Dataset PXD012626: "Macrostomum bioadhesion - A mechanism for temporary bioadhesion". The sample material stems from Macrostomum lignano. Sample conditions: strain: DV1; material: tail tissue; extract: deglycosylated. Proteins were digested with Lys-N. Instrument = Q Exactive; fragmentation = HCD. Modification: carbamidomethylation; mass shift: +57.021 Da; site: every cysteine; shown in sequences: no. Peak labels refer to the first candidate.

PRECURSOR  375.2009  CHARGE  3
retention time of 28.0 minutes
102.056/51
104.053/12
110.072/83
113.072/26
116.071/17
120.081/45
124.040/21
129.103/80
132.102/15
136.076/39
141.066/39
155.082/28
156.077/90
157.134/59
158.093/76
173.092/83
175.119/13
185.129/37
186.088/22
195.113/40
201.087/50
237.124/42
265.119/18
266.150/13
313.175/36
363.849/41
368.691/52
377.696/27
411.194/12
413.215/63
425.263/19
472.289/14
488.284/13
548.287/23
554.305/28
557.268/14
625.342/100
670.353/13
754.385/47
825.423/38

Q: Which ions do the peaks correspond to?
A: [(156.077, "y1 +H"), (425.263, "y3 +RL"), (554.305, "y4 +E"), (625.342, "y5 +A"), (313.175, "y5^2"), (754.385, "y6 +E"), (377.696, "y6^2"), (825.423, "y7 +A"), (413.215, "y7^2"), (186.088, "b2 +NA"), (368.691, "y6-18^2"), (158.093, "a2"), (157.134, "int AL-28"), (173.092, "int AE-28"), (185.129, "int AL"), (201.087, "int AE"), (102.056, "imm E"), (110.072, "imm H")]

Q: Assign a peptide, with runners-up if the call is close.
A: NALAEAERLH (almost certain, 99%)

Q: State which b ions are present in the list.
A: b2.

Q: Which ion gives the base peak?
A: m/z 625.342: y5, the last 5 residues (AERLH), charge 1+.